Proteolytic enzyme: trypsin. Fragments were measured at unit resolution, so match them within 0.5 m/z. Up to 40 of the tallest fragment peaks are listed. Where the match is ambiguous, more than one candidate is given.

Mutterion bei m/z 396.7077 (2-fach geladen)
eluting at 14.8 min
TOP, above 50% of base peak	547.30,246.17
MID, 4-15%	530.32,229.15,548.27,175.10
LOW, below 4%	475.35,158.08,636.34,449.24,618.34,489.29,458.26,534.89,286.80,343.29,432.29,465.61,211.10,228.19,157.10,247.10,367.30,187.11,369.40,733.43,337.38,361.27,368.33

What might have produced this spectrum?
RFGADAR
P(correct): 0.99

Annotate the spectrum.
- y1-NH3, 158.08
- y1, 175.10
- y2-NH3, 229.15
- y2, 246.17
- b5-NH3, 530.32
- b5, 547.30
- b5 13C, 548.27
- y6, 636.34

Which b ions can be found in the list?
b5.

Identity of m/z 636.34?
Assignment for m/z 636.34: y6, i.e. the last 6 residues (FGADAR), charge 1+.

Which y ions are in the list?
y1, y2 and y6.

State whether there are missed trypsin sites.
Yes; the enzyme missed 1, after R1.